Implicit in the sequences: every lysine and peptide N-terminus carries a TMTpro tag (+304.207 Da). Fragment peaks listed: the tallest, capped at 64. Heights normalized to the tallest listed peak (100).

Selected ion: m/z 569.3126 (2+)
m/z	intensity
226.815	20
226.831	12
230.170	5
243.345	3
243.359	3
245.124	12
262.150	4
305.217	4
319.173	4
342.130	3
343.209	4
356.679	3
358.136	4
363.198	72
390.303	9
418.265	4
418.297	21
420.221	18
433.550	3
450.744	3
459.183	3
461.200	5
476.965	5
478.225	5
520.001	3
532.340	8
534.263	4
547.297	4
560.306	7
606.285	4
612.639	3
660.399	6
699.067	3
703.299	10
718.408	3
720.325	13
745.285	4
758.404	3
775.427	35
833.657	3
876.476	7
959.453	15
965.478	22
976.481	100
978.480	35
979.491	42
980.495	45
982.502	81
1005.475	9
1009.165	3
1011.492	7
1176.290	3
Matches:
1. INQDTSR, 0.99
Chemical formula: C40[13C]7H81N13[15N]2O17; Mass error: -0.3 ppm; Share of listed intensity explained: 33%; Cleavages seen: 5 of 6; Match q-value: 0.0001; Source protein: Nicotinate-nucleotide adenylyltransferase (Bd2547, Q6MK64); Location: 15-21; Protein's organism: Bdellovibrio bacteriovorus; Neutral mass: 1136.611 Da; Residues the ladder does not order: S6-R7
Ion assignments:
mz,ion
363.198,y3
775.427,b4
418.297,b1
720.325,y6
245.124,y2-NH3
703.299,y6-NH3
390.303,a1
532.340,b2
560.306,precursor-H2O^2
876.476,b5
660.399,b3
478.225,y4
461.200,y4-NH3
358.136,int(NQD)
305.217,cleaved tag
606.285,y5
262.150,y2
459.183,int(NQDT)
758.404,b4-NH3

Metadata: Biological source: Bdellovibrio bacteriovorus HD100. Conditions of this sample: strain: HD100 and K-12 MG1655; material: cell pellet; genotype: wild type; medium: Ca/HEPES buffer. Protein cleavage by trypsin. Acquisition was done on Orbitrap Fusion Lumos.